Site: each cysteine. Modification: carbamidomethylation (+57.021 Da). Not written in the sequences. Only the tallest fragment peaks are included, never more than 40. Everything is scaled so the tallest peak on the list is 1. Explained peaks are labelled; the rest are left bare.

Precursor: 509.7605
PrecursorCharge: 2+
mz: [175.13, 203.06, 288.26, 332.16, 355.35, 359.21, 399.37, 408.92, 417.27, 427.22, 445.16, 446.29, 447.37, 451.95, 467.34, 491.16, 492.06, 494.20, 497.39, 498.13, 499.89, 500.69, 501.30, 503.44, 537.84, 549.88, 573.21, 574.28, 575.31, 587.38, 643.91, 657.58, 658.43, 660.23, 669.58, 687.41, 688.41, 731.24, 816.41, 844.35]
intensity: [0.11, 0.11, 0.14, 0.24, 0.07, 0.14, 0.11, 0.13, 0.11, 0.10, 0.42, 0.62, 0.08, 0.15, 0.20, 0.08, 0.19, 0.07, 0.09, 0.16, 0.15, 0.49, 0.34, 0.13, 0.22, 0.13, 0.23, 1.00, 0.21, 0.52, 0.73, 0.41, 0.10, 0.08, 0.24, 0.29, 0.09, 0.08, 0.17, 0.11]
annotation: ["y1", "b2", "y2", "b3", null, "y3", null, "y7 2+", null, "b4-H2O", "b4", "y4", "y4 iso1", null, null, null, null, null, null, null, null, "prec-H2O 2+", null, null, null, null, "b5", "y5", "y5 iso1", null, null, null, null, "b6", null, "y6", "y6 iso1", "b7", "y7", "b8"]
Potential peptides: {"SDEIQSALR": 0.99}
PTMs: none
Elemental formula: C41H71N13O17
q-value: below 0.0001
Neutral mass: 1017.506 Da
Order not shown by the fragments: S1-D2

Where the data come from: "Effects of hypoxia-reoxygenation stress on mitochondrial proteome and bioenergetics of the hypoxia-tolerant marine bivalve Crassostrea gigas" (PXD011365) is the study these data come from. Sample from Magallana gigas. The sample: material: gill mitochondria; extract: phosphoprotein-enriched mitochondrial proteins. Proteins were proteolysed with trypsin. Low-resolution MS/MS; allow 0.5 m/z on fragment masses.